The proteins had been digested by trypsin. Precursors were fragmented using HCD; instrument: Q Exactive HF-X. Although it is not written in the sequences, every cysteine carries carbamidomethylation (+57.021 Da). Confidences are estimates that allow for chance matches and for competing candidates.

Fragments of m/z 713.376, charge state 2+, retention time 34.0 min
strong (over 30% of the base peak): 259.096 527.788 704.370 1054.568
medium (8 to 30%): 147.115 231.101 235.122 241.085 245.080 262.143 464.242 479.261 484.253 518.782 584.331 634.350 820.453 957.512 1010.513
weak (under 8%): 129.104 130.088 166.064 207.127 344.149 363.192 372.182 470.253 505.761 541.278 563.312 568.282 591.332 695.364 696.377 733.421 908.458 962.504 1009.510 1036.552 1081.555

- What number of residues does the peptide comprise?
  13 amino acid residues.

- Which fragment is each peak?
  129.10 (y1-18) | 130.09 (y1-17) | 147.12 (y1) | 207.13 (internal-PH-28) | 231.10 (a2) | 235.12 (internal-PH) | 241.09 (b2-18) | 259.10 (b2) | 262.14 (y2) | 363.19 (y3) | 372.18 (b3) | 464.24 (y4) | 470.25 (y9-18^2) | 479.26 (y9^2) | 518.78 (y10-18^2) | 527.79 (y10^2) | 563.31 (y5) | 584.33 (y11^2) | 591.33 (internal-PHSVAV) | 634.35 (y6) | 704.37 (parent-18^2) | 733.42 (y7) | 820.45 (y8) | 957.51 (y9) | 962.50 (b9) | 1036.55 (y10-18) | 1054.57 (y10)

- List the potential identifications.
  EEIPHSVAVTTDK
Posterior probability: 99%

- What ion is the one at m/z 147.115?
  At m/z 147.115: y1, corresponding to the last residue (K), charge 1+.

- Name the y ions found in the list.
  y1, y2, y3, y4, y5, y6, y7, y8, y9, y10 and y11.

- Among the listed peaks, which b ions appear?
  b2, b3 and b9.